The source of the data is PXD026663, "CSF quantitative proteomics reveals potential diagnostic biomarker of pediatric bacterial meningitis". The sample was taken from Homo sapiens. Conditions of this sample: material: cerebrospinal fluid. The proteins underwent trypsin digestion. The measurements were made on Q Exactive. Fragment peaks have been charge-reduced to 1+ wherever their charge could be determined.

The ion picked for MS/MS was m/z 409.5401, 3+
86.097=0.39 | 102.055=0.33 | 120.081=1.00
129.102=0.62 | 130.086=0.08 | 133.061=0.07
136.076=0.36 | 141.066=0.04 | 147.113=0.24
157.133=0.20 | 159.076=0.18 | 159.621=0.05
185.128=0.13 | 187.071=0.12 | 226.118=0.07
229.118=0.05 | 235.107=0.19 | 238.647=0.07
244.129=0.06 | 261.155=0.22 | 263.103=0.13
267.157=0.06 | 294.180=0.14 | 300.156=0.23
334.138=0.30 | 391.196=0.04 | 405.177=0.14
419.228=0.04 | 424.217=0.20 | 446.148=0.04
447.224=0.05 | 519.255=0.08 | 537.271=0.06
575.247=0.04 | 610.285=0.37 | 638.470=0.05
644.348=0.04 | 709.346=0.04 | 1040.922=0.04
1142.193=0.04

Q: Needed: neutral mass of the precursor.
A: Subtract 1.00728 from the m/z and multiply the result by 3: 1225.598 Da.

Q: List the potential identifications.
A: ALDFAVGEYNK (confident)

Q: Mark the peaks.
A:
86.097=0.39 immonium L/I | 102.055=0.33 immonium E | 120.081=1.00 immonium F
129.102=0.62 y1-H2O | 130.086=0.08 y1-NH3 | 133.061=0.07 ?
136.076=0.36 immonium Y | 141.066=0.04 ? | 147.113=0.24 y1
157.133=0.20 a2 | 159.076=0.18 internal-GE-CO | 159.621=0.05 ?
185.128=0.13 b2 | 187.071=0.12 internal-GE | 226.118=0.07 ?
229.118=0.05 internal-LD | 235.107=0.19 internal-DF-CO | 238.647=0.07 ?
244.129=0.06 y2-NH3 | 261.155=0.22 y2 | 263.103=0.13 internal-DF
267.157=0.06 ? | 294.180=0.14 ? | 300.156=0.23 b3
334.138=0.30 internal-DFA | 391.196=0.04 ? | 405.177=0.14 ?
419.228=0.04 a4 | 424.217=0.20 y3 | 446.148=0.04 ?
447.224=0.05 b4 | 519.255=0.08 ? | 537.271=0.06 ?
575.247=0.04 ? | 610.285=0.37 y5 | 638.470=0.05 ?
644.348=0.04 ? | 709.346=0.04 y6 | 1040.922=0.04 ?
1142.193=0.04 ?